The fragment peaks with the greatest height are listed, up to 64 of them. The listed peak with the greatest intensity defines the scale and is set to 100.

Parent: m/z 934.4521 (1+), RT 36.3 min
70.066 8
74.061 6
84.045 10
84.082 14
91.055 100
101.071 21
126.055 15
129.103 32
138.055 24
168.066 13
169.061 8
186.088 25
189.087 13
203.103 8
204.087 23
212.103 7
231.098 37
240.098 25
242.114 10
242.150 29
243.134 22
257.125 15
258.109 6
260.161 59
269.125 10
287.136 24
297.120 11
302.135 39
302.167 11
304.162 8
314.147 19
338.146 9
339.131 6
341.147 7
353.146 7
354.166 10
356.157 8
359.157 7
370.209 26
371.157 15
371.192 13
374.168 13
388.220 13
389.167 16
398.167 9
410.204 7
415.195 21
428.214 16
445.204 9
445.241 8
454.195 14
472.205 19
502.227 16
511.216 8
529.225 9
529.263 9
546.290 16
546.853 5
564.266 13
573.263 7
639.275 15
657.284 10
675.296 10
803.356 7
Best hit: TEASTGQQL [confident]
PTMs: none | Monoisotopic mass: 933.4403 Da | Precursor error: +4.8 ppm | Share of listed intensity explained: 46% | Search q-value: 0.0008 | Species: Homo sapiens | Residues the ladder does not order: T1-E2
Identified fragments:
260.16 y2
302.14 b3
231.10 b2
242.15 y2-H2O
370.21 y3-H2O
287.14 internal TGQ
101.07 imm Q
415.20 internal TGQQ
472.21 b5-H2O
314.15 internal GQQ
428.21 y4-NH3
546.29 y5
389.17 b4
371.16 b4-H2O
374.17 internal STGQ
388.22 y3
657.28 b7-H2O
269.13 internal TGQ-H2O
84.05 imm E-H2O
675.30 b7
529.23 b6-H2O
529.26 y5-NH3
203.10 a2
445.24 y4
803.36 b8
74.06 a1

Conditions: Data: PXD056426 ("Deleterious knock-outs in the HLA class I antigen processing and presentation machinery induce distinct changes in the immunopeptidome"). The sample originates from Homo sapiens. Sample details: strain: HAP1; material: cultured cells; extract: HLA class I immunopeptides (W6/32 immunoprecipitation). The analysis was done without digesting the sample with a protease. For these measurements the instrument was Q Exactive HF and fragmentation was done by HCD.